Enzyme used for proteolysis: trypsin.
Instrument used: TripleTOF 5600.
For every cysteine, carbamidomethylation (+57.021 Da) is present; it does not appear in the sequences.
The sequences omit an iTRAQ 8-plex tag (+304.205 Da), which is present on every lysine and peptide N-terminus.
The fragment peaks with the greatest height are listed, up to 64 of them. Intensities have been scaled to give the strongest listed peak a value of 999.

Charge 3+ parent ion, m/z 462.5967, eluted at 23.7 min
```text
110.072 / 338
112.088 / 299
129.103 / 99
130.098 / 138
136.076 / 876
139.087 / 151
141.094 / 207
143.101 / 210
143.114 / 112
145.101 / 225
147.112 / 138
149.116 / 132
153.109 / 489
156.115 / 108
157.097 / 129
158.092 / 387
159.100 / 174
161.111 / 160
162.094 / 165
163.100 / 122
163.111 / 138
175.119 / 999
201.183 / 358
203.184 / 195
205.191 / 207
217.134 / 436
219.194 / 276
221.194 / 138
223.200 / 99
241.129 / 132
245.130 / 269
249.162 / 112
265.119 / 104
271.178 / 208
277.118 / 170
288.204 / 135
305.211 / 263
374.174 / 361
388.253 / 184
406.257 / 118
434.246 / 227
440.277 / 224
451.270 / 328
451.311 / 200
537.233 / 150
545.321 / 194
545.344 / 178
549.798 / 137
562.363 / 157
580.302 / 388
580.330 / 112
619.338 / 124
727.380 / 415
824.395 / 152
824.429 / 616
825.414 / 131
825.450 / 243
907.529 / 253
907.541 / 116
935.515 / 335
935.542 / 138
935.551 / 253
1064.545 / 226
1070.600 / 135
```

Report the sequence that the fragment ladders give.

Precursor m/z 462.5967 at 3+ works out to 1384.768 Da neutral mass.

y series | from C-terminus | start H2O + H+ (19.018):
y1 175.119: +156.101 = R
y2 288.204: +113.085 = L/I
y3 451.270: +163.066 = Y
y4 580.302: +129.032 = E
y5 727.380: +147.078 = F
y6 824.429: +97.049 = P
Remaining mass between the last y ion and MH+: 561.35 = tentatively R + T, after taking off the terminal +304.21, order unknown

b series, N-terminal end first, starting from the mass of a proton (1.007):
b1 406.257: +405.250 = T with the terminal +304.21
b2 562.363: +156.106 = R
b 935.515: +373.152 = unidentified residues
What remains between the final b ion and the whole peptide (MH+, less water)? 432.25 = unidentified residues

The peptide that matches is TRPFEYLR, with a calculated mass of 1384.777 Da. The masses do not tell L from I, so that choice is not read from the ladders.

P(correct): 99%
Identified fragments: 112.09 [imm(R-NH3)], 136.08 [imm(Y)], 158.09 [y1-NH3], 175.12 [y1], 271.18 [y2-NH3], 288.20 [y2], 305.21 [intact tag], 374.17 [internal PFE], 406.26 [b1], 434.25 [y3-NH3], 451.27 [y3], 537.23 [internal PFEY], 545.34 [b2-NH3], 549.80 [b6++], 562.36 [b2], 580.30 [y4], 727.38 [y5], 824.43 [y6], 907.53 [a5], 935.52 [b5]